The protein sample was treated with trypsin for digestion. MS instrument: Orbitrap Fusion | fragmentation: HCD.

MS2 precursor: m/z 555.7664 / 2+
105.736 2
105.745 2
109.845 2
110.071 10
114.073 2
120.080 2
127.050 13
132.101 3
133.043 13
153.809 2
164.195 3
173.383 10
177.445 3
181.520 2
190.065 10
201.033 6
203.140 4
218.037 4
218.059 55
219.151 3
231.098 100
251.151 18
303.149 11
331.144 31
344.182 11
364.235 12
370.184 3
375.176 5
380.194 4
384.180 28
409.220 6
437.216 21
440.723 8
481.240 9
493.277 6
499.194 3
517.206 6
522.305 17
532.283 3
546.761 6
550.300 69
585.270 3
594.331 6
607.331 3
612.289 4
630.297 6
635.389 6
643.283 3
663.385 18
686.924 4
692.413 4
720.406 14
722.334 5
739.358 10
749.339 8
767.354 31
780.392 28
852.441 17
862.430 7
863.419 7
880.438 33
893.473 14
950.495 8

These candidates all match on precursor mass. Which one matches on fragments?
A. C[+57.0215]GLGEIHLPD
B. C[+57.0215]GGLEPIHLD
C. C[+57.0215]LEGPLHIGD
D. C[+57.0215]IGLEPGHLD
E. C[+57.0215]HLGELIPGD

Option A: C[+57.0215]GLGEIHLPD. Number of matched b and y ions: 15 for A, 6 for B, 1 for C, 4 for D and 1 for E.

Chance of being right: 99%
Interpreted peaks: imm H = 110.071, a1 = 133.043, a2 = 190.065, b2 = 218.059, y2 = 231.098, IH internal = 251.151, a3 = 303.149, b3 = 331.144, y3 = 344.182, IHL internal = 364.235, b7-H2O^2+ = 375.176, EIH internal = 380.194, b7^2+ = 384.180, GEIH internal = 437.216, b8^2+ = 440.723, y4 = 481.240, EIHL internal = 493.277, b5-H2O = 499.194, b5 = 517.206, precursor-H2O^2+ = 546.761, y5 = 594.331, b6-H2O = 612.289, b6 = 630.297, a7 = 739.358, b7-H2O = 749.339, b7 = 767.354, y7 = 780.392, a8 = 852.441, b8-H2O = 862.430, b8 = 880.438, y8 = 893.473, y9 = 950.495